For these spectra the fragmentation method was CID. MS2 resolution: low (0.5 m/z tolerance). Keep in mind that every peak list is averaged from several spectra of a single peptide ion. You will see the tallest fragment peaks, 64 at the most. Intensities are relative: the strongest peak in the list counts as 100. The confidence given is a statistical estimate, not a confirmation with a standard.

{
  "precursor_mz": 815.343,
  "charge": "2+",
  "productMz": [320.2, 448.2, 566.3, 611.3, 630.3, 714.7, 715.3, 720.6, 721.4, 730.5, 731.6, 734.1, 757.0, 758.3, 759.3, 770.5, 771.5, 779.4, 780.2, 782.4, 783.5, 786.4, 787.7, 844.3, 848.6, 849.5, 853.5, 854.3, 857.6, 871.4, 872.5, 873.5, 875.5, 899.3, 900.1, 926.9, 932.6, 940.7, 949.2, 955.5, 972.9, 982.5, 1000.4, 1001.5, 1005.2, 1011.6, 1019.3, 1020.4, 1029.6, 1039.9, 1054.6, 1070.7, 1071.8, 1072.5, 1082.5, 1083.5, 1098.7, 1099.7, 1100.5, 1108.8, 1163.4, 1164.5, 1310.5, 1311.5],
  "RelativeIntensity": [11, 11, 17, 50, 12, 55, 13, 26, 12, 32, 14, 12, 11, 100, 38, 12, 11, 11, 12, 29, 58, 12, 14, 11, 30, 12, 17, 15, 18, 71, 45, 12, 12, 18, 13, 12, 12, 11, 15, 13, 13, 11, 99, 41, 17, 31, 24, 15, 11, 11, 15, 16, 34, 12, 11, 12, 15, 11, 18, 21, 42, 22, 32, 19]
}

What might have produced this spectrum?
M(+15.99)GDFYELFYDDAK
Estimated confidence: 0.99

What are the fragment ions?
mz,ion
320.2,b3
448.2,y4
611.3,y5
630.3,b5
758.3,y6
871.4,y7
872.5,y7 M+1
982.5,y8-18
1000.4,y8
1001.5,y8 M+1
1019.3,b8
1020.4,b8 M+1
1163.4,y9
1310.5,y10
1311.5,y10 M+1

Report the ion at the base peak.
Assignment for m/z 758.3: y6, i.e. the last 6 residues (FYDDAK), charge 1+.

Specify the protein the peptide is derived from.
DNA mismatch repair protein MutS (mutS, P23909), residues 33 to 45.

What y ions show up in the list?
y4, y5, y6, y7, y8, y9 and y10.